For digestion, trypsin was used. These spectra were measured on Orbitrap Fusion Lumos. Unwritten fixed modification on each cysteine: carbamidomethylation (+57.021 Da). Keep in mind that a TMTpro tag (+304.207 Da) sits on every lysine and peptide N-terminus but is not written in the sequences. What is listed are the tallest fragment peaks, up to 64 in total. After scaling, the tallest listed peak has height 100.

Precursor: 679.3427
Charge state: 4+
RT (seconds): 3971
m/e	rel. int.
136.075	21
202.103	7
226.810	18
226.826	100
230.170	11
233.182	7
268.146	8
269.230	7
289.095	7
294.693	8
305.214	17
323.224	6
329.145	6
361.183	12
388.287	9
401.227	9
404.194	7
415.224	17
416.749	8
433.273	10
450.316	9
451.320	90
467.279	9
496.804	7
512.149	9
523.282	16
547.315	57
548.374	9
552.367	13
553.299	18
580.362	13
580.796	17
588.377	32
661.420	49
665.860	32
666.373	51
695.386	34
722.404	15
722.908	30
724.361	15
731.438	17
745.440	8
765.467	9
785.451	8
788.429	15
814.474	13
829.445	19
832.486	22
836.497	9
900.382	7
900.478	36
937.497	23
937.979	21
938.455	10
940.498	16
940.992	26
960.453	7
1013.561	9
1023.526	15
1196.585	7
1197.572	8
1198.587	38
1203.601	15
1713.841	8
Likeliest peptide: QNLATFCQTWDDENVHK (high)
Precursor error: +0.1 ppm; Explained intensity: 27%; Neutral mass: 2713.342 Da; Order not shown by the fragments: L3-A4, F6-Q8, T9-W10, D12-V15
Annotated peaks: y1 at 451.32, y2 at 588.38, y2++ at 294.69, y6++ at 523.28, y7++ at 580.80, y9++ at 724.36, b1 at 433.27, b2 at 547.32, b4 at 731.44, b5 at 832.49, b5-H2O at 814.47, intact tag at 305.21